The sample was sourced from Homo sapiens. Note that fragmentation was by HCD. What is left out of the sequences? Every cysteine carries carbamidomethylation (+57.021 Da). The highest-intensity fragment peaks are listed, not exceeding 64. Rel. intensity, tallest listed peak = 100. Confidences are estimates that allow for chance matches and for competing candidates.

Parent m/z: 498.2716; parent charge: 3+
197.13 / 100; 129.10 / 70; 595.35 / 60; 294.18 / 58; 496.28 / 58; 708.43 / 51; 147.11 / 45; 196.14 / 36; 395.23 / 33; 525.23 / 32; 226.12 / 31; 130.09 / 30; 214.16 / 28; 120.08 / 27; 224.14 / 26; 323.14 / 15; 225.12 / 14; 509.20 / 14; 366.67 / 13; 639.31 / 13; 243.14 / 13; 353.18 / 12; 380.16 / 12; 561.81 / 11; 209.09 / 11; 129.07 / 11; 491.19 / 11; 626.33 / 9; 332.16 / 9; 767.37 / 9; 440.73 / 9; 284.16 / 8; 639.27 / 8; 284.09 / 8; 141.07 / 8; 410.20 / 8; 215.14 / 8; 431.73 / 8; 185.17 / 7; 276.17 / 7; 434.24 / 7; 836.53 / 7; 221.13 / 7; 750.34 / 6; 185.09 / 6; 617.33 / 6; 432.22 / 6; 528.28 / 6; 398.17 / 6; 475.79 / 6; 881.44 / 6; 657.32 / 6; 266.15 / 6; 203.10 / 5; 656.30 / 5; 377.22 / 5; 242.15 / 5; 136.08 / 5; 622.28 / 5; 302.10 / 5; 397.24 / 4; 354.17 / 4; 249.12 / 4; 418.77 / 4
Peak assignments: 120.08: Imm-F, 129.10: y1-H2O, 130.09: y1-NH3, 147.11: y1, 185.09: internal TT-H2O, 203.10: internal TT, 214.16: a2, 221.13: internal TF-CO, 224.14: b2-H2O, 225.12: b2-NH3, 242.15: b2, 243.14: internal NK, 249.12: internal TF, 276.17: y2-H2O, 284.09: internal EGD-H2O, 294.18: y2, 302.10: internal EGD, 353.18: b3-H2O, 354.17: b3-NH3, 377.22: y3-H2O, 395.23: y3, 410.20: b4-H2O, 418.77: y7++, 440.73: b8-H2O++, 475.79: y8++, 496.28: y4, 525.23: b5-H2O, 561.81: y10++, 595.35: y5, 617.33: y11-H2O++, 626.33: y11++, 708.43: y6, 767.37: b7-H2O, 836.53: y7, 881.44: b8-NH3
First choice: QLEGDNKLVTTFK
How sure: 99%
Molecular formula: C66H109N17O22; Intensity explained: 64%; Cleavages seen: 10 of 12; From protein: Fatty acid-binding protein, liver (FABP1, P07148); Residues: 84-96; Species: Homo sapiens; Precursor neutral mass: 1491.793 Da; Residues the ladder does not order: Q1-L2, G4-D5